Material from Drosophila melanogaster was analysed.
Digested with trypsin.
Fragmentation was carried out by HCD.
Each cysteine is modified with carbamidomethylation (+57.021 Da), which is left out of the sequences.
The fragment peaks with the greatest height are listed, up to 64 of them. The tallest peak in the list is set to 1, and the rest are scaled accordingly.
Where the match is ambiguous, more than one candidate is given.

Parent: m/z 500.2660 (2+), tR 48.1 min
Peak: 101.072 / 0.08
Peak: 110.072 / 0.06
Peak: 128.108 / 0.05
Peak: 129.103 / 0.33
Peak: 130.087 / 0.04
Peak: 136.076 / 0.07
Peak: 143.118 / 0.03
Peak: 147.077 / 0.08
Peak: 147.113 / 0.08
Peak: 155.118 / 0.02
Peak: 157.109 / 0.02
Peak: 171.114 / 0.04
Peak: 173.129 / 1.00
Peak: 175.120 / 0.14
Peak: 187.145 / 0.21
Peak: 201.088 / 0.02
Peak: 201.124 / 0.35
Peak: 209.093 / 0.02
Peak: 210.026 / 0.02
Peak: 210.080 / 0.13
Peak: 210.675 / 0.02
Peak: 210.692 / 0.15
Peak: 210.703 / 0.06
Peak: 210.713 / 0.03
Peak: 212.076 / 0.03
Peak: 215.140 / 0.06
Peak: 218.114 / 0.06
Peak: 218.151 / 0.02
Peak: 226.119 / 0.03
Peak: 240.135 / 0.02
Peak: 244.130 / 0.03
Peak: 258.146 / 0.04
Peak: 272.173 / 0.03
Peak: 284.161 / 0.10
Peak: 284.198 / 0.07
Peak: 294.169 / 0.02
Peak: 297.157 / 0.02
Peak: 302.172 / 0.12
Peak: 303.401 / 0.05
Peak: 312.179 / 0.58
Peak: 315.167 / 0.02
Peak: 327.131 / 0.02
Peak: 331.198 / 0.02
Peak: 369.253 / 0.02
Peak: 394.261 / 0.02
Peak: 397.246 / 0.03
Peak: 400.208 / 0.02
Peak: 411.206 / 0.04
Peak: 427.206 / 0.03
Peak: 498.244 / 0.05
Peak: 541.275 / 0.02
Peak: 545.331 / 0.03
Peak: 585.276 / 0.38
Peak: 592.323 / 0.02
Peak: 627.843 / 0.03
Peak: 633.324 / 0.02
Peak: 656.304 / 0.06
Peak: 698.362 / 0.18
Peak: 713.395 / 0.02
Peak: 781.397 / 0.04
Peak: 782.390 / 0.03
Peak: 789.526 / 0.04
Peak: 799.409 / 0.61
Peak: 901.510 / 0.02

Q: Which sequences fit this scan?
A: TVTLSADHR
Match confidence: firm, 99%

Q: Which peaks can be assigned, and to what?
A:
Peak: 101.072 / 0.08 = ?
Peak: 110.072 / 0.06 = imm H
Peak: 128.108 / 0.05 = ?
Peak: 129.103 / 0.33 = ?
Peak: 130.087 / 0.04 = ?
Peak: 136.076 / 0.07 = ?
Peak: 143.118 / 0.03 = ?
Peak: 147.077 / 0.08 = ?
Peak: 147.113 / 0.08 = ?
Peak: 155.118 / 0.02 = ?
Peak: 157.109 / 0.02 = y1-H2O+
Peak: 171.114 / 0.04 = ?
Peak: 173.129 / 1.00 = a2+
Peak: 175.120 / 0.14 = y1+
Peak: 187.145 / 0.21 = internal TL-CO
Peak: 201.088 / 0.02 = ?
Peak: 201.124 / 0.35 = b2+
Peak: 209.093 / 0.02 = ?
Peak: 210.026 / 0.02 = ?
Peak: 210.080 / 0.13 = ?
Peak: 210.675 / 0.02 = ?
Peak: 210.692 / 0.15 = ?
Peak: 210.703 / 0.06 = ?
Peak: 210.713 / 0.03 = ?
Peak: 212.076 / 0.03 = ?
Peak: 215.140 / 0.06 = internal TL
Peak: 218.114 / 0.06 = ?
Peak: 218.151 / 0.02 = ?
Peak: 226.119 / 0.03 = ?
Peak: 240.135 / 0.02 = ?
Peak: 244.130 / 0.03 = ?
Peak: 258.146 / 0.04 = ?
Peak: 272.173 / 0.03 = ?
Peak: 284.161 / 0.10 = b3-H2O+
Peak: 284.198 / 0.07 = ?
Peak: 294.169 / 0.02 = y2-H2O+
Peak: 297.157 / 0.02 = ?
Peak: 302.172 / 0.12 = b3+
Peak: 303.401 / 0.05 = ?
Peak: 312.179 / 0.58 = y2+
Peak: 315.167 / 0.02 = ?
Peak: 327.131 / 0.02 = ?
Peak: 331.198 / 0.02 = ?
Peak: 369.253 / 0.02 = ?
Peak: 394.261 / 0.02 = ?
Peak: 397.246 / 0.03 = b4-H2O+
Peak: 400.208 / 0.02 = y7++
Peak: 411.206 / 0.04 = ?
Peak: 427.206 / 0.03 = y3+
Peak: 498.244 / 0.05 = y4+
Peak: 541.275 / 0.02 = ?
Peak: 545.331 / 0.03 = ?
Peak: 585.276 / 0.38 = y5+
Peak: 592.323 / 0.02 = ?
Peak: 627.843 / 0.03 = ?
Peak: 633.324 / 0.02 = ?
Peak: 656.304 / 0.06 = ?
Peak: 698.362 / 0.18 = y6+
Peak: 713.395 / 0.02 = ?
Peak: 781.397 / 0.04 = y7-H2O+
Peak: 782.390 / 0.03 = y7-NH3+
Peak: 789.526 / 0.04 = ?
Peak: 799.409 / 0.61 = y7+
Peak: 901.510 / 0.02 = ?

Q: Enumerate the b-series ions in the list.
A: b2 and b3.